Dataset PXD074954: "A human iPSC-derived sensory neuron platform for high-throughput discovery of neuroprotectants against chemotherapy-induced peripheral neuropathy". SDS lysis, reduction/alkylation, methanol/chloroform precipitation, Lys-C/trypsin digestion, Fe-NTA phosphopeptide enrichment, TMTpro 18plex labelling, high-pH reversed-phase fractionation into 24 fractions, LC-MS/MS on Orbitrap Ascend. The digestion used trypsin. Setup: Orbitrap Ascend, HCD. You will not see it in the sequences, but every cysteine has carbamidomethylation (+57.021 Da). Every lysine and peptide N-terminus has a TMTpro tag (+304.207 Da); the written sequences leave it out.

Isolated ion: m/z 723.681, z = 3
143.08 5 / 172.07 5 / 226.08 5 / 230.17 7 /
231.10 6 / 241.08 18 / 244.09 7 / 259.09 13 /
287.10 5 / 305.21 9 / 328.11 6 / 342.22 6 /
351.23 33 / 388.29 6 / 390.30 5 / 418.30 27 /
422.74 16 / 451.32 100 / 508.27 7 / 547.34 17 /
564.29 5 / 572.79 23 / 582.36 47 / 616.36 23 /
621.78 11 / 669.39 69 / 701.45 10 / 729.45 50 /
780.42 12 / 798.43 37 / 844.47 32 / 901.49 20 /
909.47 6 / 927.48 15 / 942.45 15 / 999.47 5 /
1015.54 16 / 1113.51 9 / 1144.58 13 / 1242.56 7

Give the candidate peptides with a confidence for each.
LES[Phospho]IDGNEEESMK [confident, 99%]

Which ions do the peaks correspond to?
int. GN 172.07, int. NE-H2O 226.08, int. EE-CO 231.10, int. EE-H2O 241.08, int. NE 244.09, int. EE 259.09, int. DGN 287.10, intact tag 305.21, a1 390.30, b1 418.30, y1 451.32, b2 547.34, y2 582.36, b3-H3PO4 616.36, y3 669.39, b4-H3PO4 729.45, y4-H2O 780.42, y4 798.43, b5-H3PO4 844.47, b6-H3PO4 901.49, y5-H2O 909.47, y5 927.48, b5 942.45, b6 999.47, b7-H3PO4 1015.54, b7 1113.51, b8-H3PO4 1144.58, b8 1242.56

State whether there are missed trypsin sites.
It has none.